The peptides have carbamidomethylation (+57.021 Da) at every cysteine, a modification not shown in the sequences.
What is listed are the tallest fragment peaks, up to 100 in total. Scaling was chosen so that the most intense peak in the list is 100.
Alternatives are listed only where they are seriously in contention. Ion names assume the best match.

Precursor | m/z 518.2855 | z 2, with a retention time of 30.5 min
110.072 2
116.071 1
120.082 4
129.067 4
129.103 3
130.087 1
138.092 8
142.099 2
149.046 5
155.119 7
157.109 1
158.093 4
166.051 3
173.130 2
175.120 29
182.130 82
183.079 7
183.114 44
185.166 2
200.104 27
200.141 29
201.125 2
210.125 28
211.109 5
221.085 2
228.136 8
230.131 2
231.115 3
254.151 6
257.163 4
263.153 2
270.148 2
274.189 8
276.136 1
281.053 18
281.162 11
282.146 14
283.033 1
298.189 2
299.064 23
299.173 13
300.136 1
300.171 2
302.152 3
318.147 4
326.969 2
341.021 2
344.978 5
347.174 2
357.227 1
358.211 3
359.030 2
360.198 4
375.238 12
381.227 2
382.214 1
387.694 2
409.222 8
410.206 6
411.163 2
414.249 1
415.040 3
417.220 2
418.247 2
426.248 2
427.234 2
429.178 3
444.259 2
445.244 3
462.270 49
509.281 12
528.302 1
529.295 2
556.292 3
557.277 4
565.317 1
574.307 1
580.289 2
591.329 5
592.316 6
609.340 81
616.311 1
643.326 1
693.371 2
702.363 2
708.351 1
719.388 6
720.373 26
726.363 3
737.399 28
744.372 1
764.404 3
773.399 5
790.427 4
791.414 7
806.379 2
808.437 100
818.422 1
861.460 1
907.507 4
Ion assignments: y1+ +R = 175.120 | y2+ +V = 274.189 | y3+ +T = 375.238 | y4+ +S = 462.270 | y5+ +F = 609.340 | y6+ +Q = 737.399 | y7+ +A = 808.437 | y8+ +V = 907.507 | b2+ +QV = 228.136 | b3+ +A = 299.173 | b4+ +Q = 427.234 | b5+ +F = 574.307 | b8+ +STV = 861.460 | y1-H2O+ = 157.109 | y1-NH3+ = 158.093 | y2-NH3+ = 257.163 | y3-H2O+ = 357.227 | y3-NH3+ = 358.211 | y4-H2O+ = 444.259 | y4-NH3+ = 445.244 | y5-H2O+ = 591.329 | y5-NH3+ = 592.316 | y6-H2O+ = 719.388 | y6-NH3+ = 720.373 | y6-H2O++ = 360.198 | y7-H2O+ = 790.427 | y7-NH3+ = 791.414 | b2-H2O+ = 210.125 | b2-NH3+ = 211.109 | b3-H2O+ = 281.162 | b3-NH3+ = 282.146 | b4-H2O+ = 409.222 | b4-NH3+ = 410.206 | b5-H2O+ = 556.292 | b5-NH3+ = 557.277 | b6-H2O+ = 643.326 | b7-H2O+ = 744.372 | a2+ = 200.141 | precursor-H2O++ = 509.281 | int. TV-CO = 173.130 | int. TV-H2O = 183.114 | int. AQ = 200.104 | int. TV = 201.125 | int. QF = 276.136 | int. AQF = 347.174 | immonium F = 120.082
Sequences that fit:
  QVAQFSTVR [0.99]
PTMs: none
Elemental formula: C45H74N14O14
Precursor error: +5.4 ppm
Intensity explained: 71%
Backbone bonds with an ion: 8 of 8
Protein's organism: Homo sapiens
Order not fixed by the main ion series: none

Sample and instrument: Sample organism: Homo sapiens. The peptide ions were fragmented by HCD.